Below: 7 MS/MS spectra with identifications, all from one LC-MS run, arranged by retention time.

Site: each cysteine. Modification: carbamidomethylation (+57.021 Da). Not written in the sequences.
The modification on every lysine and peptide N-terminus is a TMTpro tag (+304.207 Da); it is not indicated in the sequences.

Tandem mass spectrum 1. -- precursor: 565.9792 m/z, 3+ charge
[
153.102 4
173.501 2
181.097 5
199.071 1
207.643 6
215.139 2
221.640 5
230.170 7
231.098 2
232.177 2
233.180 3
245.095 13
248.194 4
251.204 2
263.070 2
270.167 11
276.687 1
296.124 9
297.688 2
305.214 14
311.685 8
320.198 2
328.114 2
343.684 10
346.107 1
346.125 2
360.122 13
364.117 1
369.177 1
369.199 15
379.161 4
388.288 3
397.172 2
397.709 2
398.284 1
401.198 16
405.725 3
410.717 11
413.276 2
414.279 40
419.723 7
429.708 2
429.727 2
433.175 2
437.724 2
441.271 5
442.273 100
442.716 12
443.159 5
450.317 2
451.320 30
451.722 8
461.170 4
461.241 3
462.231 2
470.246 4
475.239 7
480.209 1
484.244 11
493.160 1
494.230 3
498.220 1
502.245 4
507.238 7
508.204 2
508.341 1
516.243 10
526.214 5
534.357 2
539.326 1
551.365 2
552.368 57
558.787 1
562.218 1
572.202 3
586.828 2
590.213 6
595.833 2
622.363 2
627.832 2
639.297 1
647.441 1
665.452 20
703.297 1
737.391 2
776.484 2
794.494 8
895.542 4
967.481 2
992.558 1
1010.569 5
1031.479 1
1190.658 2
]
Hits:
1. HPM(+15.99)DTEITK (0.99)
Calculated mass: 1694.9159 Da | Precursor mass error: -0.0 ppm | Backbone bonds with an ion: 8 of 8
Fragment matches: {"int IT": 215.139, "b1^2+": 221.640, "int TE": 231.098, "int PM(+15.99)": 245.095, "int M(+15.99)D": 263.070, "b2^2+": 270.167, "y2^2+": 276.687, "tag ion": 305.214, "int DTE-18": 328.114, "b3^2+": 343.684, "int M(+15.99)DT-18": 346.107, "int DTE": 346.125, "int PM(+15.99)D": 360.122, "int M(+15.99)DT": 364.117, "b4^2+": 401.198, "a1": 414.279, "b1": 442.273, "b5-18^2+": 442.716, "y1": 451.320, "b5^2+": 451.722, "int PM(+15.99)DT": 461.170, "int M(+15.99)DTE": 493.160, "b6-18^2+": 507.238, "b6^2+": 516.243, "y2-18": 534.357, "b2": 539.326, "y2": 552.368, "int PM(+15.99)DTE": 590.213, "y8-64^2+": 595.833, "b3-64": 622.363, "y8^2+": 627.832, "y3-18": 647.441, "y3": 665.452, "int PM(+15.99)DTEI": 703.297, "b4-64": 737.391, "y4-18": 776.484, "y4": 794.494, "y5": 895.542, "b6-64": 967.481, "y6-18": 992.558, "y6": 1010.569, "b6": 1031.479, "y8-64": 1190.658}

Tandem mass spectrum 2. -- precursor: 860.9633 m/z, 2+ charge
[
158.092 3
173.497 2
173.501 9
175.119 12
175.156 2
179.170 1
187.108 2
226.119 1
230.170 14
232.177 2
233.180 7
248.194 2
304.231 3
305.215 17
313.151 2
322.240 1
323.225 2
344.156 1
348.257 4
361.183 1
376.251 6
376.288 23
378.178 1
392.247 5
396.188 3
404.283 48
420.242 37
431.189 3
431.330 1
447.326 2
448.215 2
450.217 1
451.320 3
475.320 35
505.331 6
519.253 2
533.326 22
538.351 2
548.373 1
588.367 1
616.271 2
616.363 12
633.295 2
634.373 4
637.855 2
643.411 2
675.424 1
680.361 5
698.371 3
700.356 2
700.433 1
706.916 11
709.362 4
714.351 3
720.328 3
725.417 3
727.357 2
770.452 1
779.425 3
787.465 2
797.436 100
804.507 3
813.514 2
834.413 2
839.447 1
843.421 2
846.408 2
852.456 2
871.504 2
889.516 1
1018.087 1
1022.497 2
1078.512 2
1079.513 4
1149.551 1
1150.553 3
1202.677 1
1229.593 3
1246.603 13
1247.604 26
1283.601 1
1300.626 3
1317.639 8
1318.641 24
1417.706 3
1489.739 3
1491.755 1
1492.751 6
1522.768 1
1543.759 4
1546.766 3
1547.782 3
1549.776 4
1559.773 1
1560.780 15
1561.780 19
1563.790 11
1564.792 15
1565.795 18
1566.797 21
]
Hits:
1. VAPAGSTISNASGER (0.99)
Calculated mass: 1719.9076 Da | Precursor mass error: +2.6 ppm | Backbone bonds with an ion: 12 of 14
Fragment matches: {"y1-17": 158.092, "y1": 175.119, "int PAG": 226.119, "tag ion": 305.215, "int PAGS": 313.151, "y3-17": 344.156, "y3": 361.183, "a1": 376.288, "b1": 404.283, "y4-17": 431.189, "a2": 447.326, "y4": 448.215, "b2": 475.320, "y5": 519.253, "y6-17": 616.271, "y6": 633.295, "b4": 643.411, "b5": 700.433, "y7": 720.328, "b6": 787.465, "parent-17^2+": 852.456, "y11": 1078.512, "y12": 1149.551, "b10": 1202.677, "y13": 1246.603, "y14-17": 1300.626, "y14": 1317.639}

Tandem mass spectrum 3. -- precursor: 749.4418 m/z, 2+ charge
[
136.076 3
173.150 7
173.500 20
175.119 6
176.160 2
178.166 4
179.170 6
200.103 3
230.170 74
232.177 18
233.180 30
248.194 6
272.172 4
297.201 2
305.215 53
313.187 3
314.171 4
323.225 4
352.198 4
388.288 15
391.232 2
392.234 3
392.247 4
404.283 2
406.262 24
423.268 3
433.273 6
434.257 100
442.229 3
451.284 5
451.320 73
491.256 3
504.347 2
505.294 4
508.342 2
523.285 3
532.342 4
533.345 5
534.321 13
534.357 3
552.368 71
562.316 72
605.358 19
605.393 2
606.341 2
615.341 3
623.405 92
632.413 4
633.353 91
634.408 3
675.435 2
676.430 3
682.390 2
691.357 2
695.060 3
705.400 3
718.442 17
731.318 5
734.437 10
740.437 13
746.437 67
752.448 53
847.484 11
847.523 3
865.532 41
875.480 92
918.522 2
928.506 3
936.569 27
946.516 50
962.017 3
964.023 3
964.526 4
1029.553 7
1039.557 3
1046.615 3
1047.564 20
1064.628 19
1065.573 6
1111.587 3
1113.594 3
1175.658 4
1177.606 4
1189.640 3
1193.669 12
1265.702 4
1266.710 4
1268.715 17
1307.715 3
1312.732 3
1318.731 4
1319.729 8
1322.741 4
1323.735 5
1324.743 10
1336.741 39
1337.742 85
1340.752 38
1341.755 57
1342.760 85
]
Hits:
1. EQALEATK (0.99)
Calculated mass: 1496.8696 Da | Precursor mass error: -0.3 ppm | Backbone bonds with an ion: 7 of 7
Fragment matches: {"int QA": 200.103, "tag ion": 305.215, "int QAL": 313.187, "int ALE": 314.171, "a1": 406.262, "y5^2+": 433.273, "b1": 434.257, "int QALE": 442.229, "y1": 451.320, "a2": 534.321, "y2-18": 534.357, "y2": 552.368, "b2": 562.316, "a3": 605.358, "y3-18": 605.393, "b3-18": 615.341, "y3": 623.405, "b3": 633.353, "a4": 718.442, "y4-18": 734.437, "parent-18^2+": 740.437, "b4": 746.437, "y4": 752.448, "a5": 847.484, "y5-18": 847.523, "y5": 865.532, "b5": 875.480, "a6": 918.522, "b6-18": 928.506, "y6": 936.569, "b6": 946.516, "b7-18": 1029.553, "y7-18": 1046.615, "b7": 1047.564, "y7": 1064.628}

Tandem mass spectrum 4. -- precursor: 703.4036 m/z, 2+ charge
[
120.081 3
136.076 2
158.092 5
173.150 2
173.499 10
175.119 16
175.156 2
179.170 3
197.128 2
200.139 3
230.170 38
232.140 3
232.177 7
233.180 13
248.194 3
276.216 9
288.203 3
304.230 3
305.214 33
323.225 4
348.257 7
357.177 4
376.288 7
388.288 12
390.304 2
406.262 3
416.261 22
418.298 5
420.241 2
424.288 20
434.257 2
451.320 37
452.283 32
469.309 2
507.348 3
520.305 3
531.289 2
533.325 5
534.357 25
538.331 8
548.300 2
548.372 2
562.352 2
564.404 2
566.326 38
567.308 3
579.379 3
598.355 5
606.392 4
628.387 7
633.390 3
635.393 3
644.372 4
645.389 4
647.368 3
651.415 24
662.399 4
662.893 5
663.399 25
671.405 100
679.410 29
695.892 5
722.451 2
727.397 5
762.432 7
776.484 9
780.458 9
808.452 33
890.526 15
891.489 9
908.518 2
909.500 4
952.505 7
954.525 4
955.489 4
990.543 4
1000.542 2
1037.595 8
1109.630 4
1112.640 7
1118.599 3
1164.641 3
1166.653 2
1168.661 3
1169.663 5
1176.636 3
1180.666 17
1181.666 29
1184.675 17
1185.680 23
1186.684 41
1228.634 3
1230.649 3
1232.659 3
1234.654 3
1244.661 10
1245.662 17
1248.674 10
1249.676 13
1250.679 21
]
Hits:
1. TNLEIDQLR (0.90)
Calculated mass: 1404.7897 Da | Precursor mass error: +2.1 ppm | Backbone bonds with an ion: 8 of 8
Fragment matches: {"y1-17": 158.092, "y1": 175.119, "y2": 288.203, "tag ion": 305.214, "b1": 406.262, "y3": 416.261, "b2": 520.305, "y4": 531.289, "b3": 633.390, "y5": 644.372, "b4": 762.432, "b6": 990.543, "y8": 1000.542, "b7": 1118.599}

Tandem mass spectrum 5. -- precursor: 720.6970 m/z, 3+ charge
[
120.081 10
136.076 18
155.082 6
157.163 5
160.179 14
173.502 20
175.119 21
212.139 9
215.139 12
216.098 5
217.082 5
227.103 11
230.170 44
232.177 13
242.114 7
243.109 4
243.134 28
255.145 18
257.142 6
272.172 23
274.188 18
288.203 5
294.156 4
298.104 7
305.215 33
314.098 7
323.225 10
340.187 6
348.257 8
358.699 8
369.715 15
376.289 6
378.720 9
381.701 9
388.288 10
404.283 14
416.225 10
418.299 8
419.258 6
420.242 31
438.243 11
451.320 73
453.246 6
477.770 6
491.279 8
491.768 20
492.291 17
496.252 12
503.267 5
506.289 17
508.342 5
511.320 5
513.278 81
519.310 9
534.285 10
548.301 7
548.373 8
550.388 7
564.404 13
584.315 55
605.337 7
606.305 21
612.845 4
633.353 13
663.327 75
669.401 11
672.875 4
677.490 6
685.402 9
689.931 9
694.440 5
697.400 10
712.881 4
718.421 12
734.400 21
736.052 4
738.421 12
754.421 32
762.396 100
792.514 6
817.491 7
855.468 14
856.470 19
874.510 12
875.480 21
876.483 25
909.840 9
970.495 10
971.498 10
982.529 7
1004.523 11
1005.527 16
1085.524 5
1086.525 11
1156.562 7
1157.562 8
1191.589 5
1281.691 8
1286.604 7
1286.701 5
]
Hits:
1. DADGVLEADDTGIAPGSPR (0.99)
Calculated mass: 2159.0667 Da | Precursor mass error: +1.1 ppm | Backbone bonds with an ion: 17 of 18
Fragment matches: {"y1": 175.119, "int PGS": 242.114, "y2-17": 255.145, "y5^2+": 257.142, "y2": 272.172, "tag ion": 305.215, "y4": 416.225, "b1": 420.242, "b2": 491.279, "y5-17": 496.252, "y5": 513.278, "y6": 584.315, "b3": 606.305, "b4": 663.327, "y7": 697.400, "a5": 734.400, "y8": 754.421, "b5": 762.396, "y9": 855.468, "b6": 875.480, "y10": 970.495, "y10 13C": 971.498, "b7": 1004.523, "y11": 1085.524, "y12": 1156.562, "y12 13C": 1157.562}

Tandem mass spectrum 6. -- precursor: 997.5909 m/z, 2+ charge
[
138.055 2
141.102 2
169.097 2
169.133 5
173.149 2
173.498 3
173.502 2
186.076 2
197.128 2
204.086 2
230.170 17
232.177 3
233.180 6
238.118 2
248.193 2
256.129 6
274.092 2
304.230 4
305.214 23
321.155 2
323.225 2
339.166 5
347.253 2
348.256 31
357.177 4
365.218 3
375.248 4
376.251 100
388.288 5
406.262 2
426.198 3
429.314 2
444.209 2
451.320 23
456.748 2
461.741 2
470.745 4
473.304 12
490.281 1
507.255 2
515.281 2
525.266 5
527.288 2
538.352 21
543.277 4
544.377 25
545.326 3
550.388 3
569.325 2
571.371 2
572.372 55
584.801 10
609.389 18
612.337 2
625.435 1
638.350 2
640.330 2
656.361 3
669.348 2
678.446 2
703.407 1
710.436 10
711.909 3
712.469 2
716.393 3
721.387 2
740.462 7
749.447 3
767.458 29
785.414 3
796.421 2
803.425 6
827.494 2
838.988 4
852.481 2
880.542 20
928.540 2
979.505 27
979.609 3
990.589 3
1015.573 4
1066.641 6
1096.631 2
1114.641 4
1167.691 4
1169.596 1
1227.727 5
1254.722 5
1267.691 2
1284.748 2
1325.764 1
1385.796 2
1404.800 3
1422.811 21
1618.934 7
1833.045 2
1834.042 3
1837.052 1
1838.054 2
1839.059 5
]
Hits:
1. APVPASTSVLGTASK (0.99)
Calculated mass: 1993.1705 Da | Precursor mass error: -1.6 ppm | Backbone bonds with an ion: 14 of 14
Fragment matches: {"int PA-28": 141.102, "int PA": 169.097, "int PV-28": 169.133, "int PV": 197.128, "int PAS-18": 238.118, "int PAS": 256.129, "tag ion": 305.214, "a1": 348.256, "int PAST": 357.177, "int PVPA": 365.218, "b1": 376.251, "int PASTS": 444.209, "y1": 451.320, "b2": 473.304, "y2": 538.352, "int PASTSV": 543.277, "a3": 544.377, "b3": 572.372, "y3": 609.389, "y4": 710.436, "y12^2+": 711.909, "a5": 712.469, "b5": 740.462, "y5-18": 749.447, "y5": 767.458, "b6": 827.494, "y6": 880.542, "b7": 928.540, "y7": 979.609, "b8": 1015.573, "y8": 1066.641, "b9-18": 1096.631, "b9": 1114.641, "y9": 1167.691, "b10": 1227.727, "y10": 1254.722, "b11": 1284.748, "y11": 1325.764, "b12": 1385.796, "y12-18": 1404.800, "y12": 1422.811, "y14": 1618.934}

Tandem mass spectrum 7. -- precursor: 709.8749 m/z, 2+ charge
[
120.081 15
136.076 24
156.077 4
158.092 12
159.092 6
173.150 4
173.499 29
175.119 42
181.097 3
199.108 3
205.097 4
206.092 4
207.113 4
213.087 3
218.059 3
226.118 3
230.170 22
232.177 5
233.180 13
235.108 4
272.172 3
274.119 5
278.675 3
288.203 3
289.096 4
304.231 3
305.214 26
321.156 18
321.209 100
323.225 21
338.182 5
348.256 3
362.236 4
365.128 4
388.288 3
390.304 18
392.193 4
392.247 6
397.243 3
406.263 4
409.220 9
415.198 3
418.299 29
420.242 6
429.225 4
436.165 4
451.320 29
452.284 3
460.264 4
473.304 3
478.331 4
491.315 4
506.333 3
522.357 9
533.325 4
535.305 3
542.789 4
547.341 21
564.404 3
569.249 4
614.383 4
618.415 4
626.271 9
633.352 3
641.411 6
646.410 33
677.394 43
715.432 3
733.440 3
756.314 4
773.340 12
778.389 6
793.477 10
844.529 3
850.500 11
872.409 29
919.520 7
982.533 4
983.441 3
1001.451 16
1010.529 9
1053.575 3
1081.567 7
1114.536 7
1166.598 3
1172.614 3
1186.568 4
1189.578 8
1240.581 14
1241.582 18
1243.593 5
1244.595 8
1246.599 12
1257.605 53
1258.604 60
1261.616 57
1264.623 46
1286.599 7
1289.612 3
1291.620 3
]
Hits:
1. IEVFGCAYR (0.99)
Calculated mass: 1417.7349 Da | Precursor mass error: +0.3 ppm | Backbone bonds with an ion: 8 of 8
Fragment matches: {"imm(F)": 120.081, "imm(Y)": 136.076, "y1-17": 158.092, "y1": 175.119, "int GCA": 289.096, "tag ion": 305.214, "y2-17": 321.156, "y2": 338.182, "int FGC": 365.128, "a1": 390.304, "y3-17": 392.193, "y3": 409.220, "b1": 418.299, "int FGCA": 436.165, "b2": 547.341, "y4": 569.249, "a3": 618.415, "y5": 626.271, "b3": 646.410, "y6-17": 756.314, "y6": 773.340, "b4": 793.477, "b5": 850.500, "y7": 872.409, "a6": 982.533, "y8-18": 983.441, "y8": 1001.451, "b6": 1010.529, "a7": 1053.575, "b7": 1081.567}

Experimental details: The sample originates from Rattus norvegicus. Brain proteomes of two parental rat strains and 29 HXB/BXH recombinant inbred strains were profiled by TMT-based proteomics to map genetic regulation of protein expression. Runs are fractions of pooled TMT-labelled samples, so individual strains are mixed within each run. Recorded for this sample: material: whole brain. Peptides were generated by digestion with trypsin. For these measurements the instrument was Orbitrap Fusion and fragmentation was done by HCD.